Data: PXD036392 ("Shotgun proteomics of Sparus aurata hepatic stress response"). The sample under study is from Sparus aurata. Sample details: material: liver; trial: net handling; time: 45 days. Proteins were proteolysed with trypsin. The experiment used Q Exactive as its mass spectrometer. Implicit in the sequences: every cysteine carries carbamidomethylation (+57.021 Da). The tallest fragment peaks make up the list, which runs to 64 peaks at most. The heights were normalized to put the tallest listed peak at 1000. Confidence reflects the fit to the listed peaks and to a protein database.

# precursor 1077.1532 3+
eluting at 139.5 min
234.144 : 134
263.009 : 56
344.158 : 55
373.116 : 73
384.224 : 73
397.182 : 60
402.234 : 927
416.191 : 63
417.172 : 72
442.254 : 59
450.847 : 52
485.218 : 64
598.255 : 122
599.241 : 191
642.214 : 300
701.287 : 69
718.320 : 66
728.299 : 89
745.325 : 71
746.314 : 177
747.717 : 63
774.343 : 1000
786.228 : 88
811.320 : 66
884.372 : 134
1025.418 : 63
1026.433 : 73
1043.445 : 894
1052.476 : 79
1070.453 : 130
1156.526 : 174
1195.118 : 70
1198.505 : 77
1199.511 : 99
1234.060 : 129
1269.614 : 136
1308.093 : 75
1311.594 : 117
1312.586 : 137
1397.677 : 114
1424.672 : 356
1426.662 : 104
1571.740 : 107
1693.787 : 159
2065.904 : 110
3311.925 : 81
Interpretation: SNTGGQAFPQCVFDHWQILPGDPCDPASK, 0.90
Modifications: only the fixed ones | Formula: C141H205N39O45S2 | Mass error: -0.5 ppm | Explained intensity: 64% | Cleavages seen: 9 of 28 | Order not shown by the fragments: S1-G5, Q6-F8, P9-W16, P20-D22, P23-D25, P26-A27, S28-K29
Assignments: 234.144 y2, 402.234 y4, 774.343 y7, 1043.445 y10, 1156.526 y11, 1269.614 y12, 1397.677 y13, 1234.060 y21 2+, 417.172 b5, 384.224 y4-H2O, 598.255 b7-H2O, 599.241 b7-NH3, 745.325 b8-H2O, 746.314 b8-NH3, 344.158 int. TGGQ, 373.116 int. DPC, 485.218 int. PQCV, 642.214 int. PGDPCD